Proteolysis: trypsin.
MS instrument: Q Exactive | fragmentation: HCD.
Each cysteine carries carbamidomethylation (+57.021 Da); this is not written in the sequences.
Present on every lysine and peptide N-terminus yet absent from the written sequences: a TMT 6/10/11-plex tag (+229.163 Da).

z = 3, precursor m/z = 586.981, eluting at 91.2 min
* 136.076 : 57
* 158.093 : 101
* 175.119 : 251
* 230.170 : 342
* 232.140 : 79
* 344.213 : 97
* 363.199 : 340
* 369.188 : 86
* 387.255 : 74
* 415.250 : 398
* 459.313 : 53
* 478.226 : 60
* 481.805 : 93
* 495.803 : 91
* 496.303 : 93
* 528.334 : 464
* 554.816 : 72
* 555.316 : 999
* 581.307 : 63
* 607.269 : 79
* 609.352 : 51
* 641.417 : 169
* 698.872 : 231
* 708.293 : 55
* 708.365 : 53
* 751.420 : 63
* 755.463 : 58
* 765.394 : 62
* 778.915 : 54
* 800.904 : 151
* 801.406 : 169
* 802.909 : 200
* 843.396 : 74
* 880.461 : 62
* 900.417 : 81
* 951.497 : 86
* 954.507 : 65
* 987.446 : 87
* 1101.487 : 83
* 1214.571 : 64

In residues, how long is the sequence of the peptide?
Number of residues: 14.

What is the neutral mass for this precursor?
Taking the proton mass 1.00728 off the m/z and then multiplying by 3 gives 1757.921 Da.

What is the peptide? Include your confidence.
NAIINSGPREDSTR (prob. 0.99)

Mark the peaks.
b3 528.33, b2 415.25, whole tag 230.17, y3 363.20, y1 175.12, b11²⁺ 698.87, b4 641.42, y1-NH3 158.09, b1 344.21, y9-NH3 987.45, y10-NH3 1101.49, y8-NH3 900.42, y5 607.27, y7-NH3 843.40, a2 387.26, y11-NH3 1214.57, parent-NH3³⁺ 581.31, y4 478.23, b5 755.46, y13²⁺ 708.37

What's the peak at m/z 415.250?
m/z 415.250: b2, the first 2 residues (NA), charge 1+.

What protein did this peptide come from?
Small ribosomal subunit protein uS7 (RPS5, P46782), residues 114 to 127.

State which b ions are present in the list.
b1, b2, b3, b4, b5 and b11.

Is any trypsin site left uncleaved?
The chain stayed uncut after R9, which makes 1.